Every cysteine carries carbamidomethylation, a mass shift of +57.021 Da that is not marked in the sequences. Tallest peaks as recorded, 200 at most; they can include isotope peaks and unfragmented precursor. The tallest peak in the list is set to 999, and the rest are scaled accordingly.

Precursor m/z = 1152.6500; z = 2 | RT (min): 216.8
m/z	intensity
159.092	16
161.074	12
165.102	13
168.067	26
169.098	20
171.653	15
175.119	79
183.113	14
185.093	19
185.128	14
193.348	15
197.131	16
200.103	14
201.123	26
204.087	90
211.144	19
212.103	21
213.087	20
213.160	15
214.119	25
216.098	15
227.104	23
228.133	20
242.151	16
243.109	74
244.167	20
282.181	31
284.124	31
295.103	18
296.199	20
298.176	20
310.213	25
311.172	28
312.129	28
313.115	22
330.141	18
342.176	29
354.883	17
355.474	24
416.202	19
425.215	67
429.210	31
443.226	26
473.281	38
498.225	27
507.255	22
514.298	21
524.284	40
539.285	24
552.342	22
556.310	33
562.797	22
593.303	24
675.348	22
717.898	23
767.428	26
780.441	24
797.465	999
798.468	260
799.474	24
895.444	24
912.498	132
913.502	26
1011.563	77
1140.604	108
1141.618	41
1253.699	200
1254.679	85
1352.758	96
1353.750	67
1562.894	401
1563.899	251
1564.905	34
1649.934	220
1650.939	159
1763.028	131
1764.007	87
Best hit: VNQSLLSPLVLEVDPNIQAVR, 99%
Modified residues: none
Backbone bonds with an ion: 14 of 20
Protein: Keratin, type II cytoskeletal 8 (KRT8, P05787)
Organism: Homo sapiens
Observed mass: 2303.285 Da
Residues the ladder does not order: V1-N2, P8-L9, P15-I17, Q18-V20
Identified fragments:
mz,ion
175.119,y1
183.113,int(SL-H2O)
185.093,int(SP)
200.103,int(QA)
201.123,int(SL)
211.144,int(PL)
212.103,int(PN)
213.087,int(DP)
213.160,int(LV)
214.119,b2
216.098,int(QS)
228.133,int(NI)
242.151,int(IQ)
243.109,int(NQ)
298.176,int(LSP)
310.213,int(PLV)
312.129,int(NQS-H2O)
330.141,int(NQS)
342.176,b3
429.210,b4
443.226,int(NQSL)
473.281,y4
524.284,b5-H2O
552.342,int(PLVLE)
780.441,y7-NH3
797.465,y7
798.468,y7 isotope
799.474,y7 2nd isotope
912.498,y8
913.502,y8 isotope
1011.563,y9
1140.604,y10
1253.699,y11
1352.758,y12
1353.750,y12 isotope
1562.894,y14
1563.899,y14 isotope
1564.905,y14 2nd isotope
1649.934,y15
1650.939,y15 isotope
1763.028,y16

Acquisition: Sample organism: Homo sapiens. Conditions of this sample: material: colon mucosa biopsy (sigmoid); clinical group: ulcerative colitis (non-inflamed tissue); method: nanoLC C18, Q Exactive Plus, positive DDA, label-free. Fragmentation technique: HCD.